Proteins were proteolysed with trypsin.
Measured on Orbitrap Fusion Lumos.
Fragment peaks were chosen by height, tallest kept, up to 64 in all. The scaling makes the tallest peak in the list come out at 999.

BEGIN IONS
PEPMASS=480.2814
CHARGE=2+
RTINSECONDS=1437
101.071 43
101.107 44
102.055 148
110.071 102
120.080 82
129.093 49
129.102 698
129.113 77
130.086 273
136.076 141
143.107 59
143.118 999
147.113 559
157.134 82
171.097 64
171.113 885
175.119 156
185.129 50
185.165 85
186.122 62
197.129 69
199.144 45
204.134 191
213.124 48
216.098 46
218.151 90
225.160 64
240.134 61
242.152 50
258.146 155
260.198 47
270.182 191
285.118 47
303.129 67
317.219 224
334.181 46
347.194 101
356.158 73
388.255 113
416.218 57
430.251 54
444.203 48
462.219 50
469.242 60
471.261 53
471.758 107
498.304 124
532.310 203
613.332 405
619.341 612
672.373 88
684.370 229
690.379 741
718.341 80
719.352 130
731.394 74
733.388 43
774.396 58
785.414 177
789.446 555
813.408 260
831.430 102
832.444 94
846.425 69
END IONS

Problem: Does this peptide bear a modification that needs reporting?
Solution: No modification to report.

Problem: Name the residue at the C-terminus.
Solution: K, lysine.

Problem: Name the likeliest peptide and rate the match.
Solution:
#1 AVVASGSALGK | near certain

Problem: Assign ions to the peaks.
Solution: 101.107 is K immonium, 129.102 is y1-18, 130.086 is y1-17, 143.118 is a2, 147.113 is y1, 157.134 is int(AL-28), 171.113 is b2, 185.129 is int(AL), 186.122 is y2-18, 199.144 is int(VV), 204.134 is y2, 216.098 is int(ASG), 242.152 is int(ALG), 258.146 is y6-17(2+), 270.182 is b3, 303.129 is int(ASGS), 317.219 is y3, 388.255 is y4, 532.310 is y6, 619.341 is y7, 672.373 is y8-18, 690.379 is y8, 789.446 is y9

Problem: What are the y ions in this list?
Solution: y1, y2, y3, y4, y6, y7, y8 and y9.

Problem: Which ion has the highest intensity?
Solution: Peak at m/z 143.118, assigned a2: the first 2 residues (AV), charge 1+, minus CO.